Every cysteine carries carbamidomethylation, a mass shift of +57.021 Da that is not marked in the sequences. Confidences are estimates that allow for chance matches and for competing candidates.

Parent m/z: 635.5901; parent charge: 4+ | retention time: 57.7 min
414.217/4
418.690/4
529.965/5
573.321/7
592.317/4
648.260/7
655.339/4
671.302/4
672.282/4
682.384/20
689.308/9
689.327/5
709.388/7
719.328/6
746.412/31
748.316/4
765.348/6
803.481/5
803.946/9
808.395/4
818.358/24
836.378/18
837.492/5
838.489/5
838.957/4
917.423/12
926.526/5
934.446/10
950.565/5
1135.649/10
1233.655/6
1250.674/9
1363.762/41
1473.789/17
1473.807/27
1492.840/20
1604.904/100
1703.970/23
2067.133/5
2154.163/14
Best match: AVNTSTDFVIQLDNAIKNSYVVK
Confidence in the match: confident
Lower-ranked matches: none found
Elemental formula: C113H183N29O37
Monoisotopic mass: 2538.3330 Da
Explained intensity: 67%
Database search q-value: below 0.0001
Precursor neutral mass: 2538.331 Da
Residues the ladder does not order: A1-T4, T6-D7, N14-A15, N18-K23
Annotated peaks: 709.388 -> y6, 837.492 -> y7, 950.565 -> y8, 1135.649 -> y10, 1250.674 -> y11, 1363.762 -> y12, 682.384 -> y12++, 746.412 -> y13++, 1604.904 -> y14, 1703.970 -> y15, 2067.133 -> y18, 2154.163 -> y19, 689.308 -> b7, 836.378 -> b8, 1233.655 -> y11-NH3, 1473.807 -> y13-H2O, 671.302 -> b7-H2O, 672.282 -> b7-NH3, 838.489 -> y7 isotope

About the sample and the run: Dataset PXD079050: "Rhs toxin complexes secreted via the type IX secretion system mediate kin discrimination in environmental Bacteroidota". Organism: Chryseobacterium nematophagum. Enzyme used for proteolysis: trypsin. The spectra were recorded on timsTOF HT.